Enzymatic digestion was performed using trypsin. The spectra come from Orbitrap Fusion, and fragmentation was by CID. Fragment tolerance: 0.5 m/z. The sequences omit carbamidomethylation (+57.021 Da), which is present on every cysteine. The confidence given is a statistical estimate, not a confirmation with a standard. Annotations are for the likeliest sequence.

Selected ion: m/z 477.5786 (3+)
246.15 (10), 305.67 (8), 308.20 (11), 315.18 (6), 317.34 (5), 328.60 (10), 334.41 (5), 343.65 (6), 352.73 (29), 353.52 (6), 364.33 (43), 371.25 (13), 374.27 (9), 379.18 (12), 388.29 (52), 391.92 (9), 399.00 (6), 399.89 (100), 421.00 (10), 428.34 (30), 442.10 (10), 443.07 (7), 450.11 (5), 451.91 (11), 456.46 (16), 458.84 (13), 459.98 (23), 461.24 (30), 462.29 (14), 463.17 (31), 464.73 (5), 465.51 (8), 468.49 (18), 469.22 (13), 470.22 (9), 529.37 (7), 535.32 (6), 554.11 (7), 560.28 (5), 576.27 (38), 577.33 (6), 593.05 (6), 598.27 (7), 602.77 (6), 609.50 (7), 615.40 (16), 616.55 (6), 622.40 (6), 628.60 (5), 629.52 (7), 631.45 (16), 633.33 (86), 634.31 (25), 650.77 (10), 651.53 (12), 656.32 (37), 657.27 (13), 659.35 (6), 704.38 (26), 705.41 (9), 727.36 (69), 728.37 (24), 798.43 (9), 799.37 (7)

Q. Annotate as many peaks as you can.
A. 246.15 y2, 374.27 y3, 461.24 y4, 576.27 y5, 633.33 y6, 704.38 y7, 352.73 y7²⁺, 388.29 y8²⁺, 659.35 y13²⁺, 656.32 b6, 727.36 b7, 364.33 b7²⁺, 798.43 b8, 399.89 b8²⁺, 428.34 b9²⁺, 529.37 b11²⁺, 371.25 a4, 577.33 y5 13C, 634.31 y6 13C, 657.27 b6 13C, 705.41 y7 13C, 728.37 b7 13C

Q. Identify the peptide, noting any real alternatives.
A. IGDLAWAAGDSQAR
Estimated confidence: 0.99

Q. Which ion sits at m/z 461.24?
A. You are looking at y4 at m/z 461.24, which corresponds to the last 4 residues (SQAR), charge 1+.

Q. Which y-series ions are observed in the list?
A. y2, y3, y4, y5, y6, y7, y8 and y13.

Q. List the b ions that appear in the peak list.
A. b6, b7, b8, b9 and b11.